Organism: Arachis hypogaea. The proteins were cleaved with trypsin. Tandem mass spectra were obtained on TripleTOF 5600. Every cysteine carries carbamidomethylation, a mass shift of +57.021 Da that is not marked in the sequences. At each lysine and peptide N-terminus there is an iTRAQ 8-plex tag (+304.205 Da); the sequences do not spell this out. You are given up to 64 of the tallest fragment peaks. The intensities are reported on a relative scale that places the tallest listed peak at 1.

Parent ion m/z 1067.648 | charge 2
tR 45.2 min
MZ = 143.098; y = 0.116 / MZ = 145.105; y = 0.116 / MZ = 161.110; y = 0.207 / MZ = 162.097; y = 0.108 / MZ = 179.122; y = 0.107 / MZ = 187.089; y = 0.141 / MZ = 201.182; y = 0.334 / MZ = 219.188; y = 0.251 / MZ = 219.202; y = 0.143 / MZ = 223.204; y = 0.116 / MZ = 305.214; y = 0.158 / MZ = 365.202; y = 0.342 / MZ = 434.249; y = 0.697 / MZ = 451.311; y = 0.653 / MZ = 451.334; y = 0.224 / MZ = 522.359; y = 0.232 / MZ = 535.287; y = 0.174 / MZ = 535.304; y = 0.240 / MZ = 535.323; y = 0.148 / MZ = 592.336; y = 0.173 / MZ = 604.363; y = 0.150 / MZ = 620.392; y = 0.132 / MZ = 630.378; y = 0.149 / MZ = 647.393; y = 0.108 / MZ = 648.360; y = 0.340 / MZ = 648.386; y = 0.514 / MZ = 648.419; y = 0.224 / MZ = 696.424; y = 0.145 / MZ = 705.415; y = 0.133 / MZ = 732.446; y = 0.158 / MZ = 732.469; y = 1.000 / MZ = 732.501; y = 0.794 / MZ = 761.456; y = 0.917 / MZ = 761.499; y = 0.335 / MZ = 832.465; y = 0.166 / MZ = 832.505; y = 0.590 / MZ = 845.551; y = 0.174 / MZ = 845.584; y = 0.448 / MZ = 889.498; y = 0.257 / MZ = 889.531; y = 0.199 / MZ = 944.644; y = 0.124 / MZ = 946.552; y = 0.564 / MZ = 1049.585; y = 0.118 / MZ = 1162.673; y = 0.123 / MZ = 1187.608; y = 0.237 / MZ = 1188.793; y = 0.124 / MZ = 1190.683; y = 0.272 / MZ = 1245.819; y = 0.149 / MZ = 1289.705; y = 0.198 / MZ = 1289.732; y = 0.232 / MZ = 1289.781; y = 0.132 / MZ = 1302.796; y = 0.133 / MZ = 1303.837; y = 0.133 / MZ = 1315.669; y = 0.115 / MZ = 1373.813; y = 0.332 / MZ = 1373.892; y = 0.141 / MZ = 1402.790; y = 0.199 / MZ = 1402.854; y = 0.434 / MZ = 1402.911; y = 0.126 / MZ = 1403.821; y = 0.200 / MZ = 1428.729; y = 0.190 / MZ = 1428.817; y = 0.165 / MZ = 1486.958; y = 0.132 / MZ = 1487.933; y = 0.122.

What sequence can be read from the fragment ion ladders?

The neutral mass calculated from the precursor m/z 1067.648 and charge 2+ is 2133.281 Da.

y series, C-terminal residue first, counted from water plus a proton (19.018):
y1 451.311: +432.293 = K(+304.21)
y2 522.359: +71.048 = A
y4 732.501: +210.142 = a gap that may be L/I + P (this step gives no order)
y5 845.584: +113.083 = L/I
y6 944.644: +99.060 = V
y? 1302.796: +358.152 = an unresolved gap
y? 1373.813: +71.017 = A
Gap between the last y ion and the whole peptide (MH+): 760.48 = an unresolved gap

b ions: N-terminus first, starting mass one proton (1.007):
b1 434.249: +433.242 = E with the terminal +304.21
b2 535.304: +101.055 = T
b3 648.386: +113.082 = L/I
b4 761.456: +113.070 = L/I
b5 832.505: +71.049 = A
b6 889.531: +57.026 = G
b7 946.552: +57.021 = G
b9 1190.683: +244.131 = a gap that may be F + P, or L/I + M (this step gives no order)
b10 1289.732: +99.049 = V

Putting the steps together: ETLLAGG<244.131>VL<210.142>AK. This is not a full sequence. L is written for L/I.

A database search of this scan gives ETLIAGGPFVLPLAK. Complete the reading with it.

244.131 = PF (calculated 244.121)
210.142 = PL (calculated 210.137)
The peptide's calculated mass is 2133.302 Da.

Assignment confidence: 99%
Identified fragments: cleaved tag (305.214), b1 (434.249), y1 (451.311), y2 (522.359), b2 (535.304), a3 (620.392), b3-H2O (630.378), b3 (648.386), y4 (732.501), b4 (761.456), b5 (832.505), y5 (845.584), b6 (889.531), y6 (944.644), b7 (946.552), a9 (1162.673), y8 (1188.793), b9 (1190.683), y9 (1245.819), b10 (1289.732), y10 (1302.796), y11 (1373.813), b11 (1402.854), y12 (1486.958)